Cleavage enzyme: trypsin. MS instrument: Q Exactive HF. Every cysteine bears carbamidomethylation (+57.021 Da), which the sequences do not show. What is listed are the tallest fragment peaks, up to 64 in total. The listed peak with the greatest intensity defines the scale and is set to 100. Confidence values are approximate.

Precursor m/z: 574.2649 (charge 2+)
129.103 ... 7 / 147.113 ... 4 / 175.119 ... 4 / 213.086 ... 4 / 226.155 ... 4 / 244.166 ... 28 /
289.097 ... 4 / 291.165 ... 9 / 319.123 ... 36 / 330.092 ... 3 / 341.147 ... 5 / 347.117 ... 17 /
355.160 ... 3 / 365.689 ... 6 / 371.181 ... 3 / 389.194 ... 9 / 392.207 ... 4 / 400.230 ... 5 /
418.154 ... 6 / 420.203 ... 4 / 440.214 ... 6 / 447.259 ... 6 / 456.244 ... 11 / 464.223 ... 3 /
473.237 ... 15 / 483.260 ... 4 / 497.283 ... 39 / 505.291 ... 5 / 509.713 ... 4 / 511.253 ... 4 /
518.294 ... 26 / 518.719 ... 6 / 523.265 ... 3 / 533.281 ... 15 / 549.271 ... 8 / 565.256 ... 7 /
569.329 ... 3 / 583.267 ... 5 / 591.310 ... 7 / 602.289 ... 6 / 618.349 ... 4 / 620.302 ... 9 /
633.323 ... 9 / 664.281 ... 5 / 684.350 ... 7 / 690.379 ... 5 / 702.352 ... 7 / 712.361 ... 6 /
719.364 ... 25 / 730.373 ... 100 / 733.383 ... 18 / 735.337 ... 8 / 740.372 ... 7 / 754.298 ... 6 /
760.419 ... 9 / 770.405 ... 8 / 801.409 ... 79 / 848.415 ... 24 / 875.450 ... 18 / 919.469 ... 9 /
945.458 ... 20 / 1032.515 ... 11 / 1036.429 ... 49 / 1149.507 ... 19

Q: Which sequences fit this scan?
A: CWAPDAGVSGK
Confidence: confident

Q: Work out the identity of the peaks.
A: [(730.37, "y(8)"), (801.41, "y(9)"), (319.12, "a(2)"), (518.29, "y(6)"), (347.12, "b(2)"), (633.32, "y(7)"), (291.17, "y(3)"), (565.26, "precursor-H2O 2+"), (129.10, "y(1)-H2O"), (712.36, "y(8)-H2O"), (418.15, "b(3)"), (447.26, "y(5)"), (440.21, "internal PDAGV"), (365.69, "y(8) 2+"), (341.15, "internal PDAG"), (392.21, "y(9)-H2O 2+"), (147.11, "y(1)"), (355.16, "internal APDA")]

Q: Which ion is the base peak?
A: The signal at m/z 730.373 corresponds to y(8), namely the last 8 residues (PDAGVSGK), charge 1+.

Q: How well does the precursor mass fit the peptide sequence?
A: Computed m/z 574.2637, giving +2.1 ppm error.

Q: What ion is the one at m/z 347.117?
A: m/z 347.117 = b(2); the first 2 residues (CW), charge 1+.